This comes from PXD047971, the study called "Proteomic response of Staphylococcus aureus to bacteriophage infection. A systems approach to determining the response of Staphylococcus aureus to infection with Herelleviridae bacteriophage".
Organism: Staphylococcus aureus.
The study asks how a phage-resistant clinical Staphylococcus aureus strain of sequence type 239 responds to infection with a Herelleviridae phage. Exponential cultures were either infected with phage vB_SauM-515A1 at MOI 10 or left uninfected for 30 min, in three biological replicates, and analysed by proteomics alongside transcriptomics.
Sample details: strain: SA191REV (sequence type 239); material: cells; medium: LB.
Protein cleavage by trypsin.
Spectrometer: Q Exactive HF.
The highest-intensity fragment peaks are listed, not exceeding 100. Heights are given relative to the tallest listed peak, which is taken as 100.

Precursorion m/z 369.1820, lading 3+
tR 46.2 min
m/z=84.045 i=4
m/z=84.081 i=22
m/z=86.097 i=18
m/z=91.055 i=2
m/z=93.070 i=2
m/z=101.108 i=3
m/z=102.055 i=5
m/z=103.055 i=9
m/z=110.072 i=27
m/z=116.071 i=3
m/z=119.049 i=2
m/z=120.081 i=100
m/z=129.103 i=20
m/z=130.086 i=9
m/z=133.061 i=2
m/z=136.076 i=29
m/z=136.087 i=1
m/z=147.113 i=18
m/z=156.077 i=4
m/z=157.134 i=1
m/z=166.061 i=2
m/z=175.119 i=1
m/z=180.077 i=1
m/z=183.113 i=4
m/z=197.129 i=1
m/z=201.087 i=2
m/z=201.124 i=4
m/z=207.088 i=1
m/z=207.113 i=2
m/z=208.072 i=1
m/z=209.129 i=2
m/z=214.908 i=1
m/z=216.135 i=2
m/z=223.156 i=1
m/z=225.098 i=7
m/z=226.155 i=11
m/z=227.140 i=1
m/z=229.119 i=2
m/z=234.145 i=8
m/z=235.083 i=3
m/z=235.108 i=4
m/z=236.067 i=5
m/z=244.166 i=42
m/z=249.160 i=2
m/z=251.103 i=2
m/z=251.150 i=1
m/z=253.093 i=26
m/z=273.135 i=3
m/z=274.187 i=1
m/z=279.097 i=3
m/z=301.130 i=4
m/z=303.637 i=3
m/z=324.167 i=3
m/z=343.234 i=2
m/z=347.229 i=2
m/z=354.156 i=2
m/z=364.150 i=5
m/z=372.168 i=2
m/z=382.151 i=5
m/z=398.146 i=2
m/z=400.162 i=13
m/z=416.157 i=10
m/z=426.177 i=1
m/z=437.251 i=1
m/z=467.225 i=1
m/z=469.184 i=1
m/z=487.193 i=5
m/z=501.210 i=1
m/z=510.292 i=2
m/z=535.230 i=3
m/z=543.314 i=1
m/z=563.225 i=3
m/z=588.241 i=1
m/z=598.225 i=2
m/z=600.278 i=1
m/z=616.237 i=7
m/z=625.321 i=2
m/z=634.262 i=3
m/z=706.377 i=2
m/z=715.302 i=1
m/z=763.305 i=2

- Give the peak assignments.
  120.081 = immonium F | 244.166 = y(2)+ | 136.076 = immonium Y | 110.072 = immonium H | 253.093 = int DH | 84.081 = immonium K-NH3 | 129.103 = y(1)-H2O+ | 147.113 = y(1)+ | 400.162 = b(3)+ | 226.155 = y(2)-H2O+ | 416.157 = int DHY | 130.086 = y(1)-NH3+ | 225.098 = int DH-CO | 487.193 = int DHYA | 102.055 = immonium E | 364.150 = int YAE | 84.045 = immonium E-H2O | 235.108 = a(2)+ | 301.130 = int HY | 201.124 = int EV-CO | 634.262 = b(5)+ | 101.108 = immonium K | 273.135 = int HY-CO | 563.225 = b(4)+ | 535.230 = a(4)+ | 343.234 = y(3)+ | 201.087 = int AE | 706.377 = y(6)+ | 763.305 = b(6)+ | 229.119 = int EV | 372.168 = a(3)+ | 543.314 = y(5)+ | 501.210 = int HYAE | 227.140 = y(2)-NH3+ | 197.129 = int VP

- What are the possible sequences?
  1. FDHYAEVPK [very high, 99%]

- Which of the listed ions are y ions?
  y1, y2, y3, y5 and y6.

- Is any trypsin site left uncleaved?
  There are none.

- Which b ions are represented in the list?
  b3, b4, b5 and b6.